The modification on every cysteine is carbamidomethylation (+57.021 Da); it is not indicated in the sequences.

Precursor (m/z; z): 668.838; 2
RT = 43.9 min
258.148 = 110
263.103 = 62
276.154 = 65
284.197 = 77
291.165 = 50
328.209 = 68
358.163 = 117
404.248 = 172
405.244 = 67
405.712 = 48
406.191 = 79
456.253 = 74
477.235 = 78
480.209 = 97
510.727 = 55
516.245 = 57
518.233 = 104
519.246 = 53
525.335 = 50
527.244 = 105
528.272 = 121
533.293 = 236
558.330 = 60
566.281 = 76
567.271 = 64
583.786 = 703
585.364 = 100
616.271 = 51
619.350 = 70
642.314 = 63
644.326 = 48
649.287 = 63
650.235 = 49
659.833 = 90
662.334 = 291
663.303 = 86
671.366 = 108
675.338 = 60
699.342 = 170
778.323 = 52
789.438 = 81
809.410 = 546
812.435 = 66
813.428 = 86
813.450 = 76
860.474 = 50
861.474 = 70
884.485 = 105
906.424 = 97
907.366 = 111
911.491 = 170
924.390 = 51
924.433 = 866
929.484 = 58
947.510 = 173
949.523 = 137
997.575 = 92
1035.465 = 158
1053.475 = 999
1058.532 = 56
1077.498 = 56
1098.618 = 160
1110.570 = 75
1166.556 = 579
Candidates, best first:
1. GIIEDFEEKEK - 0.99
Formula: C59H93N13O22 | Share of listed intensity explained: 62% | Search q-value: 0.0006 | Observed mass: 1335.661 Da | Order taken from the database: G1-I2, E10-K11
Fragment matches: 1053.475 -> y8; 924.433 -> y7; 583.786 -> y9++; 1166.556 -> y9; 809.410 -> y6; 662.334 -> y5; 533.293 -> y4; 404.248 -> y3; 1035.465 -> y8-H2O; 528.272 -> b5; 358.163 -> IED internal; 258.148 -> y2-H2O; 527.244 -> y8++; 518.233 -> y8-H2O++; 906.424 -> y7-H2O; 659.833 -> p-H2O++; 284.197 -> b3; 276.154 -> y2; 263.103 -> DF internal; 675.338 -> b6; 644.326 -> y5-H2O

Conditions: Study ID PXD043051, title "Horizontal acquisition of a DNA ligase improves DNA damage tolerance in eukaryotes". Origin (species): Adineta vaga. Conditions of this sample: material: whole animal soluble protein extract. Protein cleavage by trypsin. Instrument of acquisition: timsTOF Pro.